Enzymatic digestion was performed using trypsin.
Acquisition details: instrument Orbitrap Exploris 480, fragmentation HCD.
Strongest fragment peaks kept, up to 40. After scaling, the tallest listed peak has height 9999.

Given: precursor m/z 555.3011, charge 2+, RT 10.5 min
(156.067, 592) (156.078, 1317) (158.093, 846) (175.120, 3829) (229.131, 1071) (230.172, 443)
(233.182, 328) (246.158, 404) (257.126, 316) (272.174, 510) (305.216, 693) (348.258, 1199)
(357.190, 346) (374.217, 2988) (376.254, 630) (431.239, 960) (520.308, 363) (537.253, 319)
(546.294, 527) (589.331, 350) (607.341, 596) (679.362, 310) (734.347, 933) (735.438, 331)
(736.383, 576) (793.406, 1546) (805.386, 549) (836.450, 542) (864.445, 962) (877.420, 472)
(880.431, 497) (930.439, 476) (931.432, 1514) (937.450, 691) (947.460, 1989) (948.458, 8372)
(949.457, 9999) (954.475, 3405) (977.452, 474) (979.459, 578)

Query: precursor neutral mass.
The neutral mass is 1108.588 Da, from (m/z − 1.00728) × 2.

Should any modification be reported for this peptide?
Yes, a TMTpro tag on the N-terminus.

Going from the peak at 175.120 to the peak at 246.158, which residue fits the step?
For a gap of 71.038, the match is alanine (A), with residue mass 71.037.

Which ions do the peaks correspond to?
158.093 is y_1-NH3, 175.120 is y_1, 229.131 is y_2-NH3, 246.158 is y_2, 305.216 is tag ion, 348.258 is a_1, 357.190 is y_4-NH3, 374.217 is y_4, 376.254 is b_1, 520.308 is b_3, 546.294 is precursor-H2O++, 589.331 is b_4-H2O, 607.341 is b_4, 734.347 is y_8, 736.383 is b_5, 793.406 is b_6, 836.450 is a_7, 864.445 is b_7

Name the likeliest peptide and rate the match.
* [TMTpro]-AGSSEGAAR - very high, 99%